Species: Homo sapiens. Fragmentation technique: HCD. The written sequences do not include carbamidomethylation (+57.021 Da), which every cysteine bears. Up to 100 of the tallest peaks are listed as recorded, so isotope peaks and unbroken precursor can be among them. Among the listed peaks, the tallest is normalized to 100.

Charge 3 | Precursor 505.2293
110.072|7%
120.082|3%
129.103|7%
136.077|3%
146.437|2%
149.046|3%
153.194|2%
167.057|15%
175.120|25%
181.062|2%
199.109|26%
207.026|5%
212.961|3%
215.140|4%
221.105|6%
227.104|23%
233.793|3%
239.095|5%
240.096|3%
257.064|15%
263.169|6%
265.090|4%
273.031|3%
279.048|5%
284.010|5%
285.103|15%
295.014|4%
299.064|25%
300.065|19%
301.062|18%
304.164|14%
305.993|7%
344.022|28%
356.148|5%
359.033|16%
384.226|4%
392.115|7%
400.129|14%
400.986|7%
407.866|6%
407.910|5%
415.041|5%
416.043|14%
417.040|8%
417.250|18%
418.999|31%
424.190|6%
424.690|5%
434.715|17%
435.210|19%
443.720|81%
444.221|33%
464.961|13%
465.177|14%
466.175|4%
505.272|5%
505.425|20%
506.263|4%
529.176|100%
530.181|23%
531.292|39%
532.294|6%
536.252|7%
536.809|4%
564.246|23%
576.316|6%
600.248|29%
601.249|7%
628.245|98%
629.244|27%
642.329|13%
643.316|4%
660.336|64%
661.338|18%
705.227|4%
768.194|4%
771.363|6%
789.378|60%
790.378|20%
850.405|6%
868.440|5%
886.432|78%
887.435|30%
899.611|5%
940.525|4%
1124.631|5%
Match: HM[Oxidation]DEVPEENLER
How sure: 0.99
Could also be: none
Molecular formula: C61H96N18O25S
Calculated mass: 1512.6515 Da
Mass error: +9.6 ppm
Matched intensity: 71%
From protein: Guanylate-binding protein 4 (GBP4, Q96PP9)
Position in protein: 263-274
Measured neutral mass: 1512.666 Da
Order not shown by the fragments: H1-M2
Explained peaks: immonium H 110.072 | y1 175.120 | internal-PE-CO 199.109 | b2-CH4SO 221.105 | internal-PE 227.104 | b4(2+) 265.090 | b2 285.103 | y2 304.164 | internal-PEE 356.148 | internal-M[Oxidation]DE 392.115 | b3 400.129 | y3 417.250 | y7-H2O(2+) 434.715 | y7-NH3(2+) 435.210 | y7(2+) 443.720 | y7(2+) isotope 444.221 | b4-CH4SO 465.177 | b4 529.176 | b4 isotope 530.181 | y4 531.292 | y4 isotope 532.294 | b5-CH4SO 564.246 | a5 600.248 | a5 isotope 601.249 | b5 628.245 | b5 isotope 629.244 | y5-H2O 642.329 | y5 660.336 | y5 isotope 661.338 | y6-H2O 771.363 | y6 789.378 | y6 isotope 790.378 | y7 886.432 | y7 isotope 887.435